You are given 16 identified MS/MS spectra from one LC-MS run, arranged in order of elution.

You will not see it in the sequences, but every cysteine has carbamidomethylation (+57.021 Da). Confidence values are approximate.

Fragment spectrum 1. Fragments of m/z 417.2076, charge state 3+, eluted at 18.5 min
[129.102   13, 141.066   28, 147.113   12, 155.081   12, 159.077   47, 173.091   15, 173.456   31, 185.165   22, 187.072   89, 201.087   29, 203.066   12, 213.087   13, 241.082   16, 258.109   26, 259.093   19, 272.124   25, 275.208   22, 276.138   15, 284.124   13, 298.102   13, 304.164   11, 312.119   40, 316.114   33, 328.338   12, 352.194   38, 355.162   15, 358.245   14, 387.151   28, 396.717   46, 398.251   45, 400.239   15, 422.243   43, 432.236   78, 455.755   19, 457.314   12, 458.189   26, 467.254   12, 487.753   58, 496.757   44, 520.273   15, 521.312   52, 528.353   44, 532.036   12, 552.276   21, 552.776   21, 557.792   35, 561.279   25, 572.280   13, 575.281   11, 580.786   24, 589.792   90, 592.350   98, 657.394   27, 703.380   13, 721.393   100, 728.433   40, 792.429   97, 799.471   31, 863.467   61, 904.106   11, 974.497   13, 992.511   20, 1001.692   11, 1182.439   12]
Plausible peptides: {"AGEEAAEAVM(+15.99)KK": "99%"}
Bond coverage: 11 of 11
Species: Dehalococcoides mccartyi
Observed mass: 1248.601 Da
Peak identities:
- 147.11: y1
- 275.21: y2
- 422.24: y3
- 521.31: y4
- 592.35: y5
- 721.39: y6
- 792.43: y7
- 396.72: y7^2
- 863.47: y8
- 432.24: y8^2
- 992.51: y9
- 496.76: y9^2
- 561.28: y10^2
- 589.79: y11^2
- 258.11: b3
- 387.15: b4
- 458.19: b5
- 129.10: y1-H2O
- 358.25: y3-CH4SO
- 457.31: y4-CH4SO
- 528.35: y5-CH4SO
- 657.39: y6-CH4SO
- 703.38: y6-H2O
- 352.19: y6-H2O^2
- 728.43: y7-CH4SO
- 799.47: y8-CH4SO
- 400.24: y8-CH4SO^2
- 974.50: y9-H2O
- 487.75: y9-H2O^2
- 552.28: y10-H2O^2
- 557.79: y11-CH4SO^2
- 580.79: y11-H2O^2
- 159.08: internal GE-CO
- 173.09: internal EA-CO
- 187.07: internal GE
- 201.09: internal EA
- 241.08: internal EE-H2O
- 259.09: internal EE
- 272.12: internal EAA
- 276.14: internal M(+15.99)K
- 298.10: internal GEE-H2O
- 316.11: internal GEE
- 552.78: y10-H2O^2 iso1

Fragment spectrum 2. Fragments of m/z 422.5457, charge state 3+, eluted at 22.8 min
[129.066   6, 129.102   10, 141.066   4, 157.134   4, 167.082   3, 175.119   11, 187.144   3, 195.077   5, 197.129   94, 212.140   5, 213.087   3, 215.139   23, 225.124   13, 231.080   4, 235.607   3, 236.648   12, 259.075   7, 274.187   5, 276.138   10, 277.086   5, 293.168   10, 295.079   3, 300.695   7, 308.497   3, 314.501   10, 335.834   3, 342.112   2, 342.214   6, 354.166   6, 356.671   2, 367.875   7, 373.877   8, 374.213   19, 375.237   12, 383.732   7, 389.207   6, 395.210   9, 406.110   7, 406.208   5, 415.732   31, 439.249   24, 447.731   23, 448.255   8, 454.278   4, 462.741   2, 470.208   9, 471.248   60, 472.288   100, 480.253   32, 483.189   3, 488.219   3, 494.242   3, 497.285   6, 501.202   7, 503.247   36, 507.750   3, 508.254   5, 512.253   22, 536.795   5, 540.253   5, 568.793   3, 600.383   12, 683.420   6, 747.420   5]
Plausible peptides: {"ELEM(+15.99)M(+15.99)KPTVR": "99%"}
Bond coverage: 9 of 9
Species: Dehalococcoides mccartyi
Observed mass: 1264.615 Da
Peak identities:
- 175.12: y1
- 274.19: y2
- 375.24: y3
- 472.29: y4
- 236.65: y4^2
- 600.38: y5
- 300.70: y5^2
- 747.42: y6
- 374.21: y6^2
- 447.73: y7^2
- 512.25: y8^2
- 568.79: y9^2
- 454.28: y4-H2O
- 683.42: y6-CH4SO
- 342.21: y6-CH4SO^2
- 415.73: y7-CH4SO^2
- 480.25: y8-CH4SO^2
- 503.25: y8-H2O^2
- 536.80: y9-CH4SO^2
- 225.12: b2-H2O
- 354.17: b3-H2O
- 501.20: b4-H2O
- 215.14: a2
- 259.08: internal EM(+15.99)-H2O
- 276.14: internal M(+15.99)K
- 277.09: internal EM(+15.99)
- 295.08: internal M(+15.99)M(+15.99)

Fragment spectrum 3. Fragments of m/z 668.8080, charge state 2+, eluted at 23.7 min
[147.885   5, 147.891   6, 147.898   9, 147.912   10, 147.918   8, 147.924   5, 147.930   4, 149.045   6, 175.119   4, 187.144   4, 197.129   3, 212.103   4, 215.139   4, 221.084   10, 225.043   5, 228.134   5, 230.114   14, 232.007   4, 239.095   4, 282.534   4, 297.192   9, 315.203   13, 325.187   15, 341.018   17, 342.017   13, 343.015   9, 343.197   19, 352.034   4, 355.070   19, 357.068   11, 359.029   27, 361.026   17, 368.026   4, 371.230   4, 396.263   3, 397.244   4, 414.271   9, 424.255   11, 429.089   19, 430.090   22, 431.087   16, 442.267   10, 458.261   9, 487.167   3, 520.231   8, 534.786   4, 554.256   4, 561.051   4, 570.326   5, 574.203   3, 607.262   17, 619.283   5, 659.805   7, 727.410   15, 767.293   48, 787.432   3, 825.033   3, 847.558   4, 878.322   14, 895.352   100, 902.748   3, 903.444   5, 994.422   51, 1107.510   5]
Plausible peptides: {"AGTLVQCSGCQR": "99%"}
Bond coverage: 7 of 11
Species: Dehalococcoides mccartyi
Observed mass: 1335.601 Da
Peak identities:
- 175.12: y1
- 520.23: y4
- 607.26: y5
- 767.29: y6
- 895.35: y7
- 994.42: y8
- 1107.51: y9
- 554.26: y9^2
- 230.11: b3
- 343.20: b4
- 442.27: b5
- 570.33: b6
- 878.32: y7-NH3
- 212.10: b3-H2O
- 325.19: b4-H2O
- 424.26: b5-H2O
- 315.20: a4
- 414.27: a5
- 659.81: precursor-H2O^2
- 187.14: internal TL-CO
- 197.13: internal TL-H2O
- 215.14: internal TL
- 228.13: internal VQ
- 371.23: internal GTLV

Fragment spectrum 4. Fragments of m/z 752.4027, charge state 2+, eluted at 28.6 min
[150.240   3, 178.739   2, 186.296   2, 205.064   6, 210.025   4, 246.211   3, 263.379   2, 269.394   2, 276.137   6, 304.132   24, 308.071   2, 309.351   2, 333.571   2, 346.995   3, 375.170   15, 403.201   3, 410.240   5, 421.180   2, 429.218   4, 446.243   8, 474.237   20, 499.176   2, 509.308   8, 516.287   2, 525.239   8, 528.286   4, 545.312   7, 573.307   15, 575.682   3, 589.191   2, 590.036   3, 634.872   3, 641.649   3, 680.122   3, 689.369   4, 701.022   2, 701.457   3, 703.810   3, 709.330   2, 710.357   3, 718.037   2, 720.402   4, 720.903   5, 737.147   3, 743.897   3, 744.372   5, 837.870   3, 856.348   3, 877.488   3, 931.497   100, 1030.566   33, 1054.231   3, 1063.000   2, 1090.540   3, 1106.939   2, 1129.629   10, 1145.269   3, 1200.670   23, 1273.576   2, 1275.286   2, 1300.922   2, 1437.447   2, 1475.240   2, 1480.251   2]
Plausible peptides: {"M(+15.99)GVAVVPASTGNTKR": "90%"}
Bond coverage: 5 of 14
Species: Dehalococcoides mccartyi
Observed mass: 1502.791 Da
Peak identities:
- 931.50: y9
- 1030.57: y10
- 1129.63: y11
- 1200.67: y12
- 205.06: b2
- 304.13: b3
- 375.17: b4
- 474.24: b5
- 573.31: b6
- 410.24: b5-CH4SO
- 509.31: b6-CH4SO
- 276.14: a3
- 446.24: a5
- 545.31: a6
- 720.40: precursor-CH4SO^2
- 720.90: precursor-CH4SO^2 iso1

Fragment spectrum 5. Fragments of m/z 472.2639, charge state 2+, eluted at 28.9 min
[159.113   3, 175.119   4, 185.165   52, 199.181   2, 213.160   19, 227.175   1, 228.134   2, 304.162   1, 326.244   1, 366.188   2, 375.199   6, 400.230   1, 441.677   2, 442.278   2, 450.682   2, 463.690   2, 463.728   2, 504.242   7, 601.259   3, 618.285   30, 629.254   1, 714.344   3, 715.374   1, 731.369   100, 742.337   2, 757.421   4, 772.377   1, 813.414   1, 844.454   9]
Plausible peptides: {"VILNEAER": "99%"}
Bond coverage: 7 of 7
Species: Dehalococcoides mccartyi
Observed mass: 942.513 Da
Peak identities:
- 175.12: y1
- 304.16: y2
- 375.20: y3
- 504.24: y4
- 618.29: y5
- 731.37: y6
- 366.19: y6^2
- 844.45: y7
- 213.16: b2
- 326.24: b3
- 601.26: y5-NH3
- 714.34: y6-NH3
- 185.17: a2
- 199.18: internal IL-CO
- 227.18: internal IL
- 228.13: internal LN

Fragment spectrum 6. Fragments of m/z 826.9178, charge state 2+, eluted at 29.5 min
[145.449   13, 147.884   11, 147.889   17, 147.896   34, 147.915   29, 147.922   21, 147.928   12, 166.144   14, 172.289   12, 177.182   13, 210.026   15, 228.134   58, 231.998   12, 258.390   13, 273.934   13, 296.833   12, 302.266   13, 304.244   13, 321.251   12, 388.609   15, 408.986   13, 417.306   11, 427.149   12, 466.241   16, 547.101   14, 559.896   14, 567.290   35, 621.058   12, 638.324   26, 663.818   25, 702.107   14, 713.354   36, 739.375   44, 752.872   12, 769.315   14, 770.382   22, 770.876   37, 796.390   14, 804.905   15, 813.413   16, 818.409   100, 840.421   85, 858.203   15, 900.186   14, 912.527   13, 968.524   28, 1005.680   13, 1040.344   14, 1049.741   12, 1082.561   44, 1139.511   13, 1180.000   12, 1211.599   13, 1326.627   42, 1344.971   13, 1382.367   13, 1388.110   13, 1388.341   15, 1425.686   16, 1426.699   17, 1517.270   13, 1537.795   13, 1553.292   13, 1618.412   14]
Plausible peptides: {"LNVDENKTTATQYR": "99%"}
Bond coverage: 11 of 13
Species: Dehalococcoides mccartyi
Observed mass: 1651.821 Da
Peak identities:
- 466.24: y3
- 567.29: y4
- 638.32: y5
- 739.38: y6
- 840.42: y7
- 968.52: y8
- 1082.56: y9
- 1211.60: y10
- 1326.63: y11
- 663.82: y11^2
- 1425.69: y12
- 713.35: y12^2
- 770.38: y13^2
- 228.13: b2
- 813.41: b7
- 796.39: b7-NH3
- 818.41: precursor-NH3^2
- 1426.70: y12 iso1

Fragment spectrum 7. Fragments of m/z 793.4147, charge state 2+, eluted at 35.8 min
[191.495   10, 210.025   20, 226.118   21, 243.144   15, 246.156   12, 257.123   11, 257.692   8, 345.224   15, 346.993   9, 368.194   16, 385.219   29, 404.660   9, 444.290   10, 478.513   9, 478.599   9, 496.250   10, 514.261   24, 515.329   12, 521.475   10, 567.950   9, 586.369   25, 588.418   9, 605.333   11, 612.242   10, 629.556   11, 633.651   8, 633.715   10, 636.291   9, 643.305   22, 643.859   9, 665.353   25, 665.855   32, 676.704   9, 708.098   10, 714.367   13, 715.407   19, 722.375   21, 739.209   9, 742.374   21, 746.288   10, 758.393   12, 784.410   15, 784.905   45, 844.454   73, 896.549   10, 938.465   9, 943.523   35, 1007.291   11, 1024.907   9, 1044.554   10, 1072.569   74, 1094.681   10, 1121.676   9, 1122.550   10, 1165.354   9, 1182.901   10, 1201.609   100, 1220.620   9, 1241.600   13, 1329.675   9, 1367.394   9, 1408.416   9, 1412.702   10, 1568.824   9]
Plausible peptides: {"AANKEEVEEAAVVAR": "99%"}
Bond coverage: 12 of 14
Species: Dehalococcoides mccartyi
Observed mass: 1584.815 Da
Peak identities:
- 246.16: y2
- 345.22: y3
- 444.29: y4
- 515.33: y5
- 586.37: y6
- 715.41: y7
- 844.45: y8
- 943.52: y9
- 1072.57: y10
- 1201.61: y11
- 665.35: y12^2
- 722.38: y13^2
- 257.12: b3
- 385.22: b4
- 514.26: b5
- 643.31: b6
- 742.37: b7
- 1241.60: b12
- 368.19: b4-NH3
- 496.25: b5-H2O
- 784.41: precursor-H2O^2
- 784.91: precursor-NH3^2
- 243.14: internal NK
- 665.86: y12^2 iso1

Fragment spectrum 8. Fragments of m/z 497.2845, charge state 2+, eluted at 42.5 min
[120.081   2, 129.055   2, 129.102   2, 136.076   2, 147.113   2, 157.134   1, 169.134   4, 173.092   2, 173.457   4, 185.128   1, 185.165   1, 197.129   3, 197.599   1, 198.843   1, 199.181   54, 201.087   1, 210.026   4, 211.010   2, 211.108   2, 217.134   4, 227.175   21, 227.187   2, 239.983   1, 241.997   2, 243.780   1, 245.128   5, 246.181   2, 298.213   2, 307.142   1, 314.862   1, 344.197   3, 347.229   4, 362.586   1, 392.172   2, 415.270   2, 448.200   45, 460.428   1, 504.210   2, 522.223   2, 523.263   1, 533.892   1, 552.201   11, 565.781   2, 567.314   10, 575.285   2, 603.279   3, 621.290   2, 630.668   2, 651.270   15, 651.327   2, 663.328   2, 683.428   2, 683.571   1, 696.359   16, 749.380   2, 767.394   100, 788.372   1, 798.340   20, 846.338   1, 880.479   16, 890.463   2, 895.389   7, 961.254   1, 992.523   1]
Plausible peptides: {"LLAEGYTVK": "99%"}
Bond coverage: 7 of 8
Species: Dehalococcoides mccartyi
Observed mass: 992.554 Da
Peak identities:
- 147.11: y1
- 246.18: y2
- 347.23: y3
- 567.31: y5
- 696.36: y6
- 767.39: y7
- 880.48: y8
- 227.18: b2
- 298.21: b3
- 129.10: y1-H2O
- 749.38: y7-H2O
- 199.18: a2
- 157.13: internal LA-CO
- 173.09: internal AE-CO
- 185.13: internal LA
- 201.09: internal AE
- 136.08: imm. Y
Likely interfering peptide: VPFVCGCR (2+, m/z 497.73): b2 197.13, b3 344.20, y3 392.17, y4 552.20, y5 651.27, y6 798.34, y7 895.39

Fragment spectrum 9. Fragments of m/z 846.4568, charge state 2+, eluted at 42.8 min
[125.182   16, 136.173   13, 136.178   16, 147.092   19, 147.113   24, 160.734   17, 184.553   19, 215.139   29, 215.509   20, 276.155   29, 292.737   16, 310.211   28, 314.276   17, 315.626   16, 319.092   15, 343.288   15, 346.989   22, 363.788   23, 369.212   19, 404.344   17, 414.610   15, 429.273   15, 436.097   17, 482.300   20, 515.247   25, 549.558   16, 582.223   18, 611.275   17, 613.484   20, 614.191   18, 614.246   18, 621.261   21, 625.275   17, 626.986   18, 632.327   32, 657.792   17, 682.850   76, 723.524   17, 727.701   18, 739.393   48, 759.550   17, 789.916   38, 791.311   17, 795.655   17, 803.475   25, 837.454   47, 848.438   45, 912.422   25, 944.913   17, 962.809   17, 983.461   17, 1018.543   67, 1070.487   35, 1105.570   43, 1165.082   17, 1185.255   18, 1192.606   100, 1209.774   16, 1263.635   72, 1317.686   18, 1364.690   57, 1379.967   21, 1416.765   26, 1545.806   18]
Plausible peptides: {"ITITASSGLSKEEVEK": "99%"}
Bond coverage: 11 of 15
Species: Dehalococcoides mccartyi
Observed mass: 1690.899 Da
Peak identities:
- 147.11: y1
- 276.16: y2
- 848.44: y7
- 1018.54: y9
- 1105.57: y10
- 1192.61: y11
- 1263.64: y12
- 632.33: y12^2
- 1364.69: y13
- 682.85: y13^2
- 739.39: y14^2
- 789.92: y15^2
- 215.14: b2
- 429.27: b4
- 1317.69: b13
- 1416.77: b14
- 1545.81: b15
- 310.21: b3-H2O
- 482.30: b5-H2O
- 837.45: precursor-H2O^2

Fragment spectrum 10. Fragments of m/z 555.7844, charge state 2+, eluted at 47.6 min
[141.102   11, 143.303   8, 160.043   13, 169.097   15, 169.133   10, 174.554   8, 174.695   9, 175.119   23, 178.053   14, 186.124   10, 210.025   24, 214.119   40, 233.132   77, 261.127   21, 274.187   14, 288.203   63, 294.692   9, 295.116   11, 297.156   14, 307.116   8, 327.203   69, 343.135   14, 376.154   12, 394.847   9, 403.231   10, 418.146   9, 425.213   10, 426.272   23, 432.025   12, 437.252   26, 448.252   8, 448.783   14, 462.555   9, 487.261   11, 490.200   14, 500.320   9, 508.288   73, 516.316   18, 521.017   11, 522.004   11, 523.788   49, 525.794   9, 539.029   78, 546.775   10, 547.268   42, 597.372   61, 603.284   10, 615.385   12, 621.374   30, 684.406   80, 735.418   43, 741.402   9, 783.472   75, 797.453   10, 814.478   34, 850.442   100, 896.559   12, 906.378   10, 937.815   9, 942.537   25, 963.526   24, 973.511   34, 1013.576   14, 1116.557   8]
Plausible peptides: {"M(+15.99)LDNIAYVR": "99%"}
Bond coverage: 8 of 8
Species: Dehalococcoides mccartyi
Observed mass: 1109.554 Da
Peak identities:
- 175.12: y1
- 274.19: y2
- 437.25: y3
- 508.29: y4
- 621.37: y5
- 735.42: y6
- 850.44: y7
- 963.53: y8
- 261.13: b2
- 376.15: b3
- 490.20: b4
- 603.28: b5
- 233.13: a2
- 523.79: precursor-CH4SO^2
- 546.78: precursor-H2O^2
- 547.27: precursor-NH3^2

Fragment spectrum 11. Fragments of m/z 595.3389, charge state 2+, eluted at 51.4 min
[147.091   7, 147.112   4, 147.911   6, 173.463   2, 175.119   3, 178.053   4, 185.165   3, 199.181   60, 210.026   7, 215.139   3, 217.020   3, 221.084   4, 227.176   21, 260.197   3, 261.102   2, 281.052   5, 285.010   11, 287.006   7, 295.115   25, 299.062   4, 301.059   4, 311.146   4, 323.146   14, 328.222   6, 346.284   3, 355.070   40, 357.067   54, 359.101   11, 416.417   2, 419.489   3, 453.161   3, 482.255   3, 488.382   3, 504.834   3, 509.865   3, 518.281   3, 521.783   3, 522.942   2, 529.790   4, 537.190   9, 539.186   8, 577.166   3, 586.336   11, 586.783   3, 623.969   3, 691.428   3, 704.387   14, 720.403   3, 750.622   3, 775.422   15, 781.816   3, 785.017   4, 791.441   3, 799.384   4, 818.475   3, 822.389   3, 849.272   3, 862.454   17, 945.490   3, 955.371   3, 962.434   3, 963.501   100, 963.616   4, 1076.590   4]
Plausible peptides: {"LITSASVEELK": "99%"}
Bond coverage: 8 of 10
Species: Dehalococcoides mccartyi
Observed mass: 1188.663 Da
Peak identities:
- 147.11: y1
- 260.20: y2
- 518.28: y4
- 704.39: y6
- 775.42: y7
- 862.45: y8
- 963.50: y9
- 482.26: y9^2
- 1076.59: y10
- 227.18: b2
- 328.22: b3
- 945.49: y9-H2O
- 529.79: y10-H2O^2
- 199.18: a2
- 586.34: precursor-H2O^2
- 215.14: internal IT

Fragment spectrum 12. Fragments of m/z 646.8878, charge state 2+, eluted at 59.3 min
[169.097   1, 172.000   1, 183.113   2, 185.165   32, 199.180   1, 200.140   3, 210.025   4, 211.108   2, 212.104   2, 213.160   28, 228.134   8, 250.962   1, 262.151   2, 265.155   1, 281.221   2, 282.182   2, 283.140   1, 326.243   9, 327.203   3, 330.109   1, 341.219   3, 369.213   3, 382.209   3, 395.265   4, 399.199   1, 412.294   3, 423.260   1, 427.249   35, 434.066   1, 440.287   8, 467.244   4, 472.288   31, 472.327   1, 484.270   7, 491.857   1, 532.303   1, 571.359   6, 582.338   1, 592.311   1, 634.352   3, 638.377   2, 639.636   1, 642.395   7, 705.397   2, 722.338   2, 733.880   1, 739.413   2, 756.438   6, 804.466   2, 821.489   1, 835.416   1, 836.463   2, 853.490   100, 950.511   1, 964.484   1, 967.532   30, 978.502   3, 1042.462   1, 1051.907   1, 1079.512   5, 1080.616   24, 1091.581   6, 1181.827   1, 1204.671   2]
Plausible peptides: {"VILNPNAVPISR": "99%"}
Bond coverage: 8 of 11
Species: Dehalococcoides mccartyi
Observed mass: 1291.761 Da
Peak identities:
- 262.15: y2
- 472.29: y4
- 571.36: y5
- 642.40: y6
- 756.44: y7
- 853.49: y8
- 427.25: y8^2
- 967.53: y9
- 484.27: y9^2
- 1080.62: y10
- 213.16: b2
- 326.24: b3
- 440.29: b4
- 821.49: b8
- 739.41: y7-NH3
- 836.46: y8-NH3
- 950.51: y9-NH3
- 532.30: y10-NH3^2
- 423.26: b4-NH3
- 634.35: b6-NH3
- 705.40: b7-NH3
- 804.47: b8-NH3
- 185.17: a2
- 412.29: a4
- 638.38: precursor-NH3^2
- 200.14: internal LN-CO
- 212.10: internal NP
- 228.13: internal LN
- 283.14: internal PNA
- 341.22: internal ILN
- 382.21: internal PNAV

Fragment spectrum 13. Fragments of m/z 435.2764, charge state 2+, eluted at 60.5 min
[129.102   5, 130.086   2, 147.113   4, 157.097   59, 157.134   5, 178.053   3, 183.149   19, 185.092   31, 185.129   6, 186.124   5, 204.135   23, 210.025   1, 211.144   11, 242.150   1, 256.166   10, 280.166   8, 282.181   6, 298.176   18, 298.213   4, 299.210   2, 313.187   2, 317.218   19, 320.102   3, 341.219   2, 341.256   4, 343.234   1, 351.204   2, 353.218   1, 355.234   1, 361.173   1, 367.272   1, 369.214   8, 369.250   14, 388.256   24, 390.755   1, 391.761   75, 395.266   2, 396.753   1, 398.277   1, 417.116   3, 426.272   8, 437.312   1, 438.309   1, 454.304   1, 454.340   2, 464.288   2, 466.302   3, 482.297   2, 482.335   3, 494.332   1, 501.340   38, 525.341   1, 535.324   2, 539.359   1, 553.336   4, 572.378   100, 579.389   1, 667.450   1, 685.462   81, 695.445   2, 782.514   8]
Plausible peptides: {"SPLALALGK": "99%"}
Bond coverage: 8 of 8
Species: Dehalococcoides mccartyi
Observed mass: 868.538 Da
Peak identities:
- 147.11: y1
- 204.14: y2
- 317.22: y3
- 388.26: y4
- 501.34: y5
- 572.38: y6
- 685.46: y7
- 343.23: y7^2
- 782.51: y8
- 391.76: y8^2
- 185.09: b2
- 298.18: b3
- 369.21: b4
- 482.30: b5
- 553.34: b6
- 129.10: y1-H2O
- 130.09: y1-NH3
- 186.12: y2-H2O
- 299.21: y3-H2O
- 280.17: b3-H2O
- 351.20: b4-H2O
- 464.29: b5-H2O
- 535.32: b6-H2O
- 157.10: a2
- 341.22: a4
- 454.30: a5
- 525.34: a6
- 426.27: precursor-H2O^2
- 157.13: internal LA-CO
- 183.15: internal PL-CO
- 185.13: internal LA
- 211.14: internal PL
- 242.15: internal ALG
- 256.17: internal ALA
- 282.18: internal PLA
- 298.21: internal LAL
- 355.23: internal LALG
- 369.25: internal LALA
- 395.27: internal PLAL
- 466.30: internal PLALA
- 579.39: internal PLALAL

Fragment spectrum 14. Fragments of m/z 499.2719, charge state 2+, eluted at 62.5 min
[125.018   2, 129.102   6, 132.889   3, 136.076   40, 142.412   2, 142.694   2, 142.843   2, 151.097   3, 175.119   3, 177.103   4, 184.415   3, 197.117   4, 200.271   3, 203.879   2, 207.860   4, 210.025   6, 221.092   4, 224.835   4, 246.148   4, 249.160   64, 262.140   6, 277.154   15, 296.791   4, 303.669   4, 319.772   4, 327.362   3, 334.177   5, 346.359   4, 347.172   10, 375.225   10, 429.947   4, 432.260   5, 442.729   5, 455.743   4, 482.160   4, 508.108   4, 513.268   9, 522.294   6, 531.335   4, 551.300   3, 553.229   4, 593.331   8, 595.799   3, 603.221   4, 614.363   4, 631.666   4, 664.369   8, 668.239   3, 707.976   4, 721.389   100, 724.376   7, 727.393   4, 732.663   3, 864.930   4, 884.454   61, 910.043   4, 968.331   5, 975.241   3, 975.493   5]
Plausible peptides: {"IYGAAFLDK": "99%"}
Bond coverage: 7 of 8
Species: Dehalococcoides mccartyi
Observed mass: 996.529 Da
Peak identities:
- 262.14: y2
- 375.23: y3
- 522.29: y4
- 593.33: y5
- 664.37: y6
- 721.39: y7
- 884.45: y8
- 442.73: y8^2
- 277.15: b2
- 334.18: b3
- 129.10: y1-H2O
- 249.16: a2
- 221.09: internal YG
- 347.17: internal GAAF
- 136.08: imm. Y

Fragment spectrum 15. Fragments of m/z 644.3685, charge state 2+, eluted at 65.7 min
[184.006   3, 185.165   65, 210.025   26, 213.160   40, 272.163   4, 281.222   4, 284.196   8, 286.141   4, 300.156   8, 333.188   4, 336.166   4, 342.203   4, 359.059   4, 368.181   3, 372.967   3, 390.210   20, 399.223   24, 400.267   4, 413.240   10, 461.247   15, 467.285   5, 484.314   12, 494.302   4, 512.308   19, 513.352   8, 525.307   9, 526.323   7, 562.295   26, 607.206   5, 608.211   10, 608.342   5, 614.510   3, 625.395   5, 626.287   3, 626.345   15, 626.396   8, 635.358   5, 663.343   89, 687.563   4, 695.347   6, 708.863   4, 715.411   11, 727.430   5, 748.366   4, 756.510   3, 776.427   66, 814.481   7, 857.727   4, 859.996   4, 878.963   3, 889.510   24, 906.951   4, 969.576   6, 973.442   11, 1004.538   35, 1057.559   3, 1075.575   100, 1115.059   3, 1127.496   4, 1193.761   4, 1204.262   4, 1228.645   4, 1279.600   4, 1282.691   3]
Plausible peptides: {"LVADLLTTAGASR": "99%"}
Bond coverage: 9 of 12
Species: Dehalococcoides mccartyi
Observed mass: 1286.722 Da
Peak identities:
- 333.19: y3
- 390.21: y4
- 461.25: y5
- 562.30: y6
- 663.34: y7
- 776.43: y8
- 889.51: y9
- 1004.54: y10
- 1075.58: y11
- 213.16: b2
- 284.20: b3
- 399.22: b4
- 512.31: b5
- 625.40: b6
- 1057.56: y11-H2O
- 494.30: b5-H2O
- 185.17: a2
- 484.31: a5
- 635.36: precursor-H2O^2
- 286.14: internal VAD
- 300.16: internal ADL
- 342.20: internal DLL
- 413.24: internal ADLL

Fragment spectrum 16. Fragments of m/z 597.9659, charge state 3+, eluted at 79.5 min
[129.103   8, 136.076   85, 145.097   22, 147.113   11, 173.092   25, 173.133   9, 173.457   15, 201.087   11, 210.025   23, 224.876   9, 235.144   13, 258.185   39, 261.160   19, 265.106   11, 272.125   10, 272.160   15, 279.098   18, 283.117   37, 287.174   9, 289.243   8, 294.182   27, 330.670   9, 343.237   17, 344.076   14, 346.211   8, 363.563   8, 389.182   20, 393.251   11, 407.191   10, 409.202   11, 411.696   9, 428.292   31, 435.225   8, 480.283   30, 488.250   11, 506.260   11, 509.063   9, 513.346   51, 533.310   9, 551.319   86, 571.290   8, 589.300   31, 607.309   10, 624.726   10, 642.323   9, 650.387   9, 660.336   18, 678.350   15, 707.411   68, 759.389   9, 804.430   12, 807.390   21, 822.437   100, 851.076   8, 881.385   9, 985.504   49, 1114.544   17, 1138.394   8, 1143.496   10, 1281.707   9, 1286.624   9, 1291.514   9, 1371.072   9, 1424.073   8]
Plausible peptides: {"TAVYATAEYDGVASVFK": "99%"}
Bond coverage: 15 of 16
Species: Dehalococcoides mccartyi
Observed mass: 1790.876 Da
Peak identities:
- 147.11: y1
- 294.18: y2
- 393.25: y3
- 480.28: y4
- 551.32: y5
- 650.39: y6
- 707.41: y7
- 822.44: y8
- 985.50: y9
- 1114.54: y10
- 1286.62: y12
- 173.09: b2
- 272.16: b3
- 435.23: b4
- 506.26: b5
- 607.31: b6
- 678.35: b7
- 807.39: b8
- 129.10: y1-H2O
- 533.31: y5-H2O
- 804.43: y8-H2O
- 488.25: b5-H2O
- 589.30: b6-H2O
- 660.34: b7-H2O
- 145.10: a2
- 201.09: internal AE
- 272.13: internal DGV
- 279.10: internal YD
- 407.19: internal YATA
- 136.08: imm. Y

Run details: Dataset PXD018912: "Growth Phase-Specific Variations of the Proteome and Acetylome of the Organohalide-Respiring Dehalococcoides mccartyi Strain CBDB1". The sample is from Dehalococcoides mccartyi CBDB1. The study examines how the proteome and the lysine acetylome of the organohalide-respiring bacterium Dehalococcoides mccartyi strain CBDB1 change across growth phases when it grows on 1,2,3-trichlorobenzene. Triplicate cultures were harvested in exponential and stationary phase. A second experiment also covered the inoculum and a control culture without electron acceptor, alongside transcript quantification of reductive dehalogenase genes. Recorded for this sample: strain: CBDB1; material: cells; medium: carbonate-buffered synthetic medium with acetate, hydrogen and 1,2,3-trichlorobenzene. Digestion: trypsin.